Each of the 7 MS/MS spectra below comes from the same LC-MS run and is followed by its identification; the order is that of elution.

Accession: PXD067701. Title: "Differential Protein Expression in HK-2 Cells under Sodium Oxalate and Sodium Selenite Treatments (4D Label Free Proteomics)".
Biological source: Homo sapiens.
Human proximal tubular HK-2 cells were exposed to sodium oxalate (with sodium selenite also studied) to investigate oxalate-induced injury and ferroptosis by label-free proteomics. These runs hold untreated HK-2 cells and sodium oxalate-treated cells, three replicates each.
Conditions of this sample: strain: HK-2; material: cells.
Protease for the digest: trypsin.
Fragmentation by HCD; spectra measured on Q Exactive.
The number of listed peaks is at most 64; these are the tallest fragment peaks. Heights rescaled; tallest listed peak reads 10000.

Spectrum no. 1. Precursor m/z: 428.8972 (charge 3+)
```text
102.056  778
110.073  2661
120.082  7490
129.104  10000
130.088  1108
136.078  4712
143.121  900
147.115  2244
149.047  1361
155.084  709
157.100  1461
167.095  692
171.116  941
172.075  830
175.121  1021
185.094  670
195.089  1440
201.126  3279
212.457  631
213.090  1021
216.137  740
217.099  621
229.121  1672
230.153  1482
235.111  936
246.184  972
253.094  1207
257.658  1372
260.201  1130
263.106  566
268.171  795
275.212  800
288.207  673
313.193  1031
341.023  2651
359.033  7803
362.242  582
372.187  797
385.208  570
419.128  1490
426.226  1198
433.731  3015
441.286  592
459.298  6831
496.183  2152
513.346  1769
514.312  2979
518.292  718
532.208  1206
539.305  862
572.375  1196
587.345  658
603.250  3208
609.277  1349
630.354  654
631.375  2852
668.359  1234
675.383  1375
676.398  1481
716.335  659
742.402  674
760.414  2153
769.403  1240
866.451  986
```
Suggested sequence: HDENLYGPIVK
ID confidence: 0.99
Intensity explained: 27%
Interpreted peaks: y(1)+ (147.115) | y(2)+ (246.184) | y(5)+ (513.346) | y(6)+ (676.398) | b(2)+ (253.094) | b(4)+ (496.183) | b(5)+ (609.277) | y(1)-H2O+ (129.104) | y(1)-NH3+ (130.088) | immonium E (102.056) | immonium H (110.073) | immonium Y (136.078)

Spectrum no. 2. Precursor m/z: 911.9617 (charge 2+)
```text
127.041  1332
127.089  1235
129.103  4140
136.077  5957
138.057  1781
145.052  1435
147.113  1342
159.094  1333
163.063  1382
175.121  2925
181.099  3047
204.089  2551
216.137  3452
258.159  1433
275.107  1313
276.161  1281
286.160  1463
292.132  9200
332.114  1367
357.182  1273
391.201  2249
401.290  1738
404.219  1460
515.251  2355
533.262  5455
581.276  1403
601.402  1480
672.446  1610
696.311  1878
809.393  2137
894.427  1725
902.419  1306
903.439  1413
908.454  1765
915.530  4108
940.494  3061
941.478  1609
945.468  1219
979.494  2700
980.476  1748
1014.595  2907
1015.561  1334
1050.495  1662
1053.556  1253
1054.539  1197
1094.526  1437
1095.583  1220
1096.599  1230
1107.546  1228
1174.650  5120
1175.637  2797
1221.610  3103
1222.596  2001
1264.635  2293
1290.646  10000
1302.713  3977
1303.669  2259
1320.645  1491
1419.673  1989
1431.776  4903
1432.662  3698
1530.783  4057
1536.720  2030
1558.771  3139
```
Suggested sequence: STSKEPVDFEQWIEK
ID confidence: 0.90
Intensity explained: 26%
Interpreted peaks: y(1)+ (147.113) | y(2)+ (276.161) | y(7)+ (979.494) | y(8)+ (1094.526) | y(10)+ (1290.646) | y(11)+ (1419.673) | b(4)+ (404.219) | b(5)+ (533.262) | y(1)-H2O+ (129.103) | y(12)-NH3+ (1530.783) | y(13)-NH3++ (809.393) | b(5)-H2O+ (515.251) | prec-NH3++ (903.439) | immonium W (159.094)
Probable co-eluting peptide: YQVEQC(cam)VNEASIIIR (2+, m/z 911.48): y(1)+ (175.121) | b(2)+ (292.132) | b(3)+ (391.201) | y(3)+ (401.290) | y(6)+ (672.446) | y(8)+ (915.530) | y(9)+ (1014.595)

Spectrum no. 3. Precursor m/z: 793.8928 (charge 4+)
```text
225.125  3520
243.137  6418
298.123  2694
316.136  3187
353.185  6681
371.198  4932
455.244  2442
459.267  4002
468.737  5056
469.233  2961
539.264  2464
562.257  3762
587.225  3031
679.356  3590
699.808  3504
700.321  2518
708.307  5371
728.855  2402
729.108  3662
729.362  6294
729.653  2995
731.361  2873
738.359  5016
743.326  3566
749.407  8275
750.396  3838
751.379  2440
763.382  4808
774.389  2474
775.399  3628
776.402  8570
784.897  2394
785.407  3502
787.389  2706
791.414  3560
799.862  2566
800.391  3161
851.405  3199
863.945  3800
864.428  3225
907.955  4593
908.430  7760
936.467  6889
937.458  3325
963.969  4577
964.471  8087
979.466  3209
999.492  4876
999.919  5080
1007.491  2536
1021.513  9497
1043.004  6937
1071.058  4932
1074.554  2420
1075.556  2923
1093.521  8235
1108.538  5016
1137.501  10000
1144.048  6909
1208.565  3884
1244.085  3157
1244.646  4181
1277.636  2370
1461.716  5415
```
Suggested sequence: EIQWESLTTSAAEGAHPSPLMPHENPASGK
ID confidence: 0.90
Intensity explained: 37%
Interpreted peaks: y(5)+ (459.267) | y(9)+ (936.467) | y(9)++ (468.737) | y(12)+ (1277.636) | y(14)+ (1461.716) | y(14)++ (731.361) | y(17)++ (863.945) | y(19)++ (963.969) | y(20)++ (999.492) | y(21)++ (1043.004) | y(22)++ (1093.521) | y(22)+++ (729.362) | y(23)++ (1144.048) | y(25)++ (1244.085) | b(2)+ (243.137) | b(3)+ (371.198) | b(2)-H2O+ (225.125) | b(3)-H2O+ (353.185) | b(4)-H2O+ (539.264) | y(19)++ M+1 (964.471)

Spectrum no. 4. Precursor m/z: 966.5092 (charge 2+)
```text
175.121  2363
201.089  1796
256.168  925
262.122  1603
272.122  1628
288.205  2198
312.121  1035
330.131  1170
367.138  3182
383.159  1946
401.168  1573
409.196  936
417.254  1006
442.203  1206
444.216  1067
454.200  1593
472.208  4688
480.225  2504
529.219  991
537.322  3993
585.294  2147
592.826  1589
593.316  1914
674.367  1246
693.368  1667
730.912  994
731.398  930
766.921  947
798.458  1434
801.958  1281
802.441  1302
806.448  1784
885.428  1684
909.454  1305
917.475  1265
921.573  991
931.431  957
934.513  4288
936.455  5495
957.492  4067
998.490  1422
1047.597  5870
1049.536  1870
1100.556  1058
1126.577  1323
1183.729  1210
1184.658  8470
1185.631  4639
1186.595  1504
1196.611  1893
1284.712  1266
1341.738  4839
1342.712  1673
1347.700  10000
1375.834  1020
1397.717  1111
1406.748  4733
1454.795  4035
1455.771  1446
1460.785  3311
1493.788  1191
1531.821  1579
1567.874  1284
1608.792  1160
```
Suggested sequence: EAEAAIYHLQLFEELR
ID confidence: 0.99
Intensity explained: 53%
Interpreted peaks: y(1)+ (175.121) | y(2)+ (288.205) | y(3)+ (417.254) | y(5)+ (693.368) | y(6)+ (806.448) | y(7)+ (934.513) | y(8)+ (1047.597) | y(9)+ (1184.658) | y(9)++ (592.826) | y(10)+ (1347.700) | y(10)++ (674.367) | y(11)+ (1460.785) | y(11)++ (730.912) | y(12)+ (1531.821) | y(13)++ (801.958) | b(2)+ (201.089) | b(3)+ (330.131) | b(4)+ (401.168) | b(5)+ (472.208) | b(6)+ (585.294) | b(8)+ (885.428) | b(9)+ (998.490) | b(10)+ (1126.577) | y(7)-NH3+ (917.475) | b(3)-H2O+ (312.121) | b(4)-H2O+ (383.159) | b(5)-H2O+ (454.200) | a(5)+ (444.216) | prec-H2O++ (957.492) | internal AAI (256.168)

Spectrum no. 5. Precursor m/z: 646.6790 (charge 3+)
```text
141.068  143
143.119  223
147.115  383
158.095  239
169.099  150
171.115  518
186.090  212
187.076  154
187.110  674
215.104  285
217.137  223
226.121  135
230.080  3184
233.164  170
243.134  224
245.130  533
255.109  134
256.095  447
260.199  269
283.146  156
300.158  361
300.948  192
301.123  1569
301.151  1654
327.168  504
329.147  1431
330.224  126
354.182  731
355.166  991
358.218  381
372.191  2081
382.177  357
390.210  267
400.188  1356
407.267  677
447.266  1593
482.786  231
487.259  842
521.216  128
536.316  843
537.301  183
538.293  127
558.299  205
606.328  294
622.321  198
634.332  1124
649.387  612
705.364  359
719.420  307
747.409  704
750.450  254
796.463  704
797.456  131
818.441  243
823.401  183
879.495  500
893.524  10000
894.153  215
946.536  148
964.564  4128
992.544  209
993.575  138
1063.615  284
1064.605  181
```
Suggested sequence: FPSNPNAHIYLYNFLK
ID confidence: 0.90
Intensity explained: 5%
Interpreted peaks: y(1)+ (147.115) | y(2)+ (260.199) | y(3)+ (407.267) | y(6)+ (797.456) | y(8)++ (537.301) | b(2)+ (245.130) | a(2)+ (217.137)

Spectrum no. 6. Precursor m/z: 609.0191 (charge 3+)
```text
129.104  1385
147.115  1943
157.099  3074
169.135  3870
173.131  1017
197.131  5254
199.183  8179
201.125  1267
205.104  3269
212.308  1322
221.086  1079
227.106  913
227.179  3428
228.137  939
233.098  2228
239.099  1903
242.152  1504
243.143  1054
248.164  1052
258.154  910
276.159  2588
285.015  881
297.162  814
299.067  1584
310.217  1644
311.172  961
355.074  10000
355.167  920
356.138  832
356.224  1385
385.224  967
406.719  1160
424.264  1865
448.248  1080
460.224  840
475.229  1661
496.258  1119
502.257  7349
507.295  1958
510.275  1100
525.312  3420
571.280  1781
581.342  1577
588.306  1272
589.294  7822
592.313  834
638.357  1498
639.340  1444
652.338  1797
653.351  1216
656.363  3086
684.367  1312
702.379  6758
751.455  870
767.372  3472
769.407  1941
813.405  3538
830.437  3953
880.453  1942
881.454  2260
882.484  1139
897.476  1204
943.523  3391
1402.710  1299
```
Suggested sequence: LLPVINTMLQLSPEEK
ID confidence: 0.99
Intensity explained: 43%
Interpreted peaks: y(1)+ (147.115) | y(2)+ (276.159) | y(4)+ (502.257) | y(5)+ (589.294) | y(6)+ (702.379) | y(7)+ (830.437) | y(8)+ (943.523) | y(10)++ (588.306) | b(2)+ (227.179) | y(1)-H2O+ (129.104) | y(5)-H2O+ (571.280) | y(6)-H2O+ (684.367) | y(7)-NH3+ (813.405) | y(7)-H2O++ (406.719) | a(2)+ (199.183) | internal LPV (310.217) | internal PVIN (424.264) | internal PVINT (525.312)
Probable co-eluting peptide: TMLELLNQLDGFEATK (3+, m/z 608.32): b(2)+ (233.098) | y(2)+ (248.164) | y(4)+ (448.248) | b(4)+ (475.229) | y(6)+ (652.338) | y(7)+ (767.372) | y(8)+ (880.453)

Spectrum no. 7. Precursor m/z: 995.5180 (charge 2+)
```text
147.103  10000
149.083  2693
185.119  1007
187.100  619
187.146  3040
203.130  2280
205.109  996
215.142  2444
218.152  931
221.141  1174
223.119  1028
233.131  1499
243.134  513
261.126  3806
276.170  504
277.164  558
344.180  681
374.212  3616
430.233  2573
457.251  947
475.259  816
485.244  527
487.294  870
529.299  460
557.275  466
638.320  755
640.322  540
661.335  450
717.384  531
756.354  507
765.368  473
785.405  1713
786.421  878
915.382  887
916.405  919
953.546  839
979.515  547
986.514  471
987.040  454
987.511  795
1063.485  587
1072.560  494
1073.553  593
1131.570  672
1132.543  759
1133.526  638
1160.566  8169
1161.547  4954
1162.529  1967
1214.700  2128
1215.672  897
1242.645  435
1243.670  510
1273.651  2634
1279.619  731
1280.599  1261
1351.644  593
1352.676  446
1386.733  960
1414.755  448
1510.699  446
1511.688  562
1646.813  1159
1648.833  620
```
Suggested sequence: TLEPYILPFMFYNDVK
ID confidence: 0.99
Intensity explained: 33%
Interpreted peaks: y(4)+ (475.259) | y(5)+ (638.320) | y(7)+ (916.405) | y(8)+ (1063.485) | y(9)+ (1160.566) | y(10)+ (1273.651) | y(11)+ (1386.733) | y(13)+ (1646.813) | b(2)+ (215.142) | b(3)+ (344.180) | b(6)+ (717.384) | b(11)+ (1352.676) | y(4)-H2O+ (457.251) | a(2)+ (187.146) | prec-H2O++ (986.514) | internal PYI (374.212) | internal PYIL (487.294)